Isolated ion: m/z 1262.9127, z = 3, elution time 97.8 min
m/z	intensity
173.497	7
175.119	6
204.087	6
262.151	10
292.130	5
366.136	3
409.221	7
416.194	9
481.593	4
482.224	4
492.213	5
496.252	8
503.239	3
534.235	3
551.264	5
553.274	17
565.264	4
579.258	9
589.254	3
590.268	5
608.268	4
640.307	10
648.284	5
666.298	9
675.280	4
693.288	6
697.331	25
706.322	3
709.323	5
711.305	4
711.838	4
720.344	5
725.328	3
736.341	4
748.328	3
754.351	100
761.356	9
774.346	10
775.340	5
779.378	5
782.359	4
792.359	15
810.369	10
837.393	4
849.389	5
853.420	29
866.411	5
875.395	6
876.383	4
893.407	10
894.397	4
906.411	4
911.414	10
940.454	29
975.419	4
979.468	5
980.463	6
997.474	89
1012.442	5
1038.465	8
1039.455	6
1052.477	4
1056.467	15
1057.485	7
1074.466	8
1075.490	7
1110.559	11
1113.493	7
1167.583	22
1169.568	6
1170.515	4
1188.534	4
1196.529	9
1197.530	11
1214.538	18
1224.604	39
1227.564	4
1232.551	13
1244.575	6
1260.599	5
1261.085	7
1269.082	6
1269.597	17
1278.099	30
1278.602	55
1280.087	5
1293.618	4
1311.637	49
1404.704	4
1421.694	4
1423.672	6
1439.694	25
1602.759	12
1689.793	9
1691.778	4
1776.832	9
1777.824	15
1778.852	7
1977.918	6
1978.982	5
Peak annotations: y1 = 175.119, y2 = 262.151, y3 = 409.221, y4 = 496.252, y5 = 553.274, y6 = 640.307, y7 = 697.331, y8 = 754.351, y9 = 853.420, y10 = 940.454, y11 = 997.474, y12 = 1110.559, y13 = 1167.583, y14 = 1224.604, y15 = 1311.637, y16 = 1439.694, y16²⁺ = 720.344, y17 = 1602.759, y18 = 1689.793, y19 = 1776.832, y26²⁺ = 1278.099, b8 = 711.305, b9 = 810.369, b10 = 911.414, b11 = 1074.466, b13 = 1232.551, y8-H2O = 736.341, y11-H2O = 979.468, y15-H2O = 1293.618, y16-H2O = 1421.694, y16-NH3²⁺ = 711.838, y21-NH3²⁺ = 980.463, y26-H2O²⁺ = 1269.082, y26-NH3²⁺ = 1269.597, b5-H2O = 492.213, b8-H2O = 693.288, b9-H2O = 792.359, b10-H2O = 893.407, b11-H2O = 1056.467, b12-H2O = 1113.493, b13-H2O = 1214.538, internal YQ = 292.130, internal PGFN = 416.194, internal PGFNY = 579.258, y26²⁺ M+1 = 1278.602, y19 M+1 = 1777.824
Best hit: TTSGYSGGVTYGTPGFNYSLSSYQSGGLGSVGGSGSFSR
Reliability: near certain
PTMs: none | Theoretical neutral mass: 3785.7081 Da | Mass error: +2.1 ppm | Explained intensity: 74% | Bond coverage: 24 of 38 | Order taken from the database: T1-G8, G12-T13, P14-L20

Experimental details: This sample is of Sus scrofa origin. Vocal fold dECM made by NaCl lysis, nuclease and isopropanol washes, then cryomilling. Lysates run as a single stacking gel band, reduced with DTT, alkylated with iodoacetic acid, trypsin digested. Nano-LC C18 3 h gradient, Orbitrap Fusion, HCD top speed. The digestion used trypsin. Run on Orbitrap Fusion.